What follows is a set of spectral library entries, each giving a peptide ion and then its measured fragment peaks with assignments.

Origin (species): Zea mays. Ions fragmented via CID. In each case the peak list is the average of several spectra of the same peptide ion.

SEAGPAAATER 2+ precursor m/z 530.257
955.453 (0.124) 954.456 (0.055)(y10-H2O) 870.447 (0.108) 859.371 (0.035) 853.454 (0.037)
843.422 (1.000)(y9) 803.425 (0.056) 789.371 (0.053) 772.381 (0.943)(y8) 755.361 (0.044)(y8-NH3)
741.413 (0.075) 715.362 (0.673)(y7) 654.391 (0.035) 624.221 (0.187) 618.308 (0.388)(y6)
549.283 (0.043)(y5 2nd isotope) 548.270 (0.085)(y5 isotope) 547.275 (0.692)(y5) 514.250 (0.059) 487.159 (0.095)
476.237 (0.370)(y4) 459.168 (0.088) 442.229 (0.076) 395.670 (0.067) 371.148 (0.041)
358.182 (0.162)(y7²⁺) 288.113 (0.065)(b3)
Match confidence: firm

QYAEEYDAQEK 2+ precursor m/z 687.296
1245.510 (0.049)(y10) 1082.449 (0.394)(y9) 1064.439 (0.022)(y9-H2O) 1058.497 (0.070) 1011.412 (0.289)(y8)
993.402 (0.085)(y8-H2O) 975.394 (0.021) 961.446 (0.067) 952.356 (0.034)(b8-H2O) 920.419 (0.216)
882.371 (0.440)(y7) 881.318 (0.068)(b7-H2O) 865.354 (0.049)(y7-NH3) 864.364 (0.079)(y7-H2O) 807.300 (0.020)
767.282 (0.033)(b6-NH3) 766.291 (0.025)(b6-H2O) 753.330 (0.453)(y6) 678.281 (1.000)(prec-H2O²⁺) 669.771 (0.063)
669.274 (0.028) 621.240 (0.031)(b5) 604.217 (0.096)(b5-NH3) 603.231 (0.044)(b5-H2O) 590.269 (0.261)(y5)
590.201 (0.025) 587.272 (0.046) 586.205 (0.030) 541.728 (0.035)(y9²⁺) 532.721 (0.037)(y9-H2O²⁺)
529.750 (0.140) 519.165 (0.030) 492.199 (0.028)(b4) 475.243 (0.132)(y4) 475.175 (0.123)(b4-NH3)
474.190 (0.049)(b4-H2O) 447.180 (0.033) 404.207 (0.044)(y3) 387.182 (0.042)(y3-NH3) 386.196 (0.026)(y3-H2O)
363.159 (0.069)(b3) 346.134 (0.118)(b3-NH3) 330.123 (0.042)(AEE internal) 318.139 (0.045) 292.123 (0.061)(b2)
276.150 (0.043)(y2) 275.098 (0.041)(b2-NH3) 264.129 (0.093)(a2) 259.087 (0.031)(EE internal) 247.103 (0.089)
246.118 (0.034) 201.083 (0.035)(AE internal)
Match confidence: firm

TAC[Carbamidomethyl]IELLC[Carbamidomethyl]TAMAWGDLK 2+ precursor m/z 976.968
1265.576 (0.494)(y11) 1154.499 (0.351) 1153.574 (0.441) 1152.495 (0.627)(y10) 1148.605 (0.251)
1135.556 (0.198) 1115.520 (0.263)(b10-H2O) 1095.173 (0.208) 1031.546 (0.193) 997.577 (0.531)
994.484 (0.239) 992.477 (0.382)(y9) 979.813 (0.232) 979.415 (0.277) 972.479 (0.258)
970.438 (0.221) 967.950 (0.302)(prec-H2O²⁺) 961.024 (0.226) 959.519 (0.217) 959.433 (0.223)
959.045 (0.193) 943.193 (0.415) 906.439 (0.329) 891.914 (0.291) 891.637 (0.264)
891.461 (0.204) 891.424 (0.354)(y8) 879.444 (0.362) 865.191 (0.236) 860.410 (0.509)
846.870 (0.549) 831.430 (0.220) 830.851 (0.266) 820.393 (0.410)(y7) 804.904 (0.199)
801.402 (0.409)(b7) 795.389 (0.195) 789.412 (0.272) 787.130 (0.207) 765.837 (0.305)
747.837 (0.239) 688.330 (1.000)(b6) 687.786 (0.268) 663.311 (0.193) 653.341 (0.193)
630.281 (0.254) 618.320 (0.482)(y5) 614.323 (0.254) 594.298 (0.221) 575.242 (0.901)(b5)
572.782 (0.248) 526.249 (0.227) 477.211 (0.605) 474.275 (0.233) 451.216 (0.196)
432.240 (0.379)(y4) 425.217 (0.272) 415.215 (0.322)(y4-NH3) 413.271 (0.201) 412.230 (0.223)
377.184 (0.239) 333.124 (0.858)(b3) 329.171 (0.226) 272.120 (0.207)
Match confidence: firm

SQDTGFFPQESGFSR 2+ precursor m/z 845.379
1258.566 (0.097)(y11) 1201.545 (0.084)(y10) 1054.483 (0.314)(y9) 1028.477 (0.118) 1026.997 (0.078)
929.411 (0.146) 907.415 (1.000)(y8) 880.444 (0.086) 861.437 (0.067) 847.414 (0.117)
847.365 (0.220) 836.861 (0.212) 836.355 (0.101)(prec-H2O²⁺) 830.340 (0.124) 810.365 (0.076)(y7)
783.319 (0.292)(b7) 766.402 (0.205) 766.302 (0.114)(b7-H2O isotope) 765.310 (0.138)(b7-H2O) 762.366 (0.149)
755.327 (0.132)(a7) 738.307 (0.108) 731.272 (0.063) 682.306 (0.099)(y6) 663.300 (0.232)
636.252 (0.273)(b6) 619.236 (0.094) 618.244 (0.127)(b6-H2O) 609.288 (0.076) 608.258 (0.121)(a6)
568.231 (0.083) 564.233 (0.264) 553.264 (0.120)(y5) 489.186 (0.090)(b5) 466.233 (0.086)(y4)
432.166 (0.101)(b4) 393.171 (0.160)
Match confidence: firm